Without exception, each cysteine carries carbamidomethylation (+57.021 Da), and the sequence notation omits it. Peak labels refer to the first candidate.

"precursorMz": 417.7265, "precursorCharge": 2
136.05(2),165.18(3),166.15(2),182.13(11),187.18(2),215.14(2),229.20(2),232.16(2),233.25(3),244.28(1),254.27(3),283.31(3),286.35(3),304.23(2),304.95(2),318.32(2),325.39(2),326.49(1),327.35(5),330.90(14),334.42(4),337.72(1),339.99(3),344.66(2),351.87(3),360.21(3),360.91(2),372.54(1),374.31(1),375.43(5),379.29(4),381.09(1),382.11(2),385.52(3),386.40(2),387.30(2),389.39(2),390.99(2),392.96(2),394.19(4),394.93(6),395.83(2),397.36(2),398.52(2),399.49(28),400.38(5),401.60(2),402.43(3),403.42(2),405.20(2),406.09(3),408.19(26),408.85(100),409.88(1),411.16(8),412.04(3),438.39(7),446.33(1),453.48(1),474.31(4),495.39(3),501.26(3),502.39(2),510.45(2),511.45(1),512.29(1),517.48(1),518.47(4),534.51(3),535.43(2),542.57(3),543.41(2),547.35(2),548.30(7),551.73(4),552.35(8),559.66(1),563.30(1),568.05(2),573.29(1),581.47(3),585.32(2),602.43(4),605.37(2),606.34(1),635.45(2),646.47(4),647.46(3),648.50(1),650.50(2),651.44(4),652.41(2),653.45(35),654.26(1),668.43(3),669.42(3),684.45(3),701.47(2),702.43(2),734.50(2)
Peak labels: {"imm(Y)": 136.05, "y(1)": 182.13, "b(2)": 254.27, "y(2)": 283.31, "b(3)": 325.39, "y(4)-H2O": 379.29, "p-H2O 2+": 408.85, "b(4)": 438.39, "b(5)": 495.39, "b(6)": 552.35, "b(7)-H2O": 635.45, "b(7)": 653.45, "b(7) isotope": 654.26}
Call: RPALGGTY [99%]
Chemical formula: C37H59N11O11
From protein: Netrin-G2 (NTNG2, Q96CW9)
Position in protein: 258-265

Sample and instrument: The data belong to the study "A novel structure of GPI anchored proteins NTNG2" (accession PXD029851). Sample organism: Homo sapiens. The study examines which ethanolamine-phosphate on the GPI glycan (on the second or third mannose) bridges the GPI-anchored protein NTNG2. HA-tagged NTNG2 expressed in Expi293F cells was released by PI-PLC, purified, and its C-terminal GPI-linked peptide was characterised by LC-MS/MS. A single run is deposited. Conditions of this sample: strain: Expi293F; material: purified protein from PI-PLC-released cell supernatant; genotype: transient expression of HA-NTNG2; extract: HA affinity purification, in-gel chymotrypsin digest. The digesting enzyme was chymotrypsin. Acquired on LTQ Orbitrap Velos. Fragment m/z values are accurate only to about 0.5.